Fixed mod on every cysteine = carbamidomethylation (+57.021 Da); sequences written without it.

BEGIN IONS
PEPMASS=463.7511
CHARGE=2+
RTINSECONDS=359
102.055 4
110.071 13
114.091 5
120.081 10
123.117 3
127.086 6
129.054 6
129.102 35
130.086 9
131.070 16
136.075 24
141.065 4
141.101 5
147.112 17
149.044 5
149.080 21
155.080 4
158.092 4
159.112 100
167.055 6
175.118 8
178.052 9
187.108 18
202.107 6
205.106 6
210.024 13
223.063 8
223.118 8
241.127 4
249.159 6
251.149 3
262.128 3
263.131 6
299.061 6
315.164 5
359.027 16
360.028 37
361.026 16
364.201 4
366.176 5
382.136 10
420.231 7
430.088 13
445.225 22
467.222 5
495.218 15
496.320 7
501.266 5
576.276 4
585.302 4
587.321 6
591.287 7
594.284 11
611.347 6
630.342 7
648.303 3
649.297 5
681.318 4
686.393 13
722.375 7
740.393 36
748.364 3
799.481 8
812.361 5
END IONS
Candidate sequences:
#1 SVEDHLVK, probability 0.99
Mods: none
Monoisotopic mass: 925.4869 Da
Mass error: +0.8 ppm
Intensity explained: 42%
Bond coverage: 6 of 7
Protein: Talin-A (talA, P0CE95)
Protein positions: 1294-1301
Residues the ladder does not order: H5-L6
Peak labels: 102.055 Imm-E, 110.071 Imm-H, 129.102 y(1)-H2O, 130.086 y(1)-NH3, 147.112 y(1), 159.112 a(2), 187.108 b(2), 366.176 int(DHL), 382.136 int(EDH), 420.231 y(7)^2, 495.218 int(EDHL), 496.320 y(4), 611.347 y(5), 681.318 b(6), 722.375 y(6)-H2O, 740.393 y(6)

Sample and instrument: Organisms in this study: Dictyostelium discoideum and Salmonella enterica subsp. enterica serovar Typhimurium str. 14028S. Vacuole-enriched fractions run on NuPAGE 4-12% gel, each lane cut into 10 slices, reduced, alkylated, in-gel trypsin digestion, C18 desalting; nano-LC (EASY-nLC 1000, 15 cm C18, 30 min gradient) on Q Exactive Plus, DDA top-10 HCD. Experimental condition: fraction: gel slice 2. Digestion enzyme: trypsin. The fragments were produced by HCD.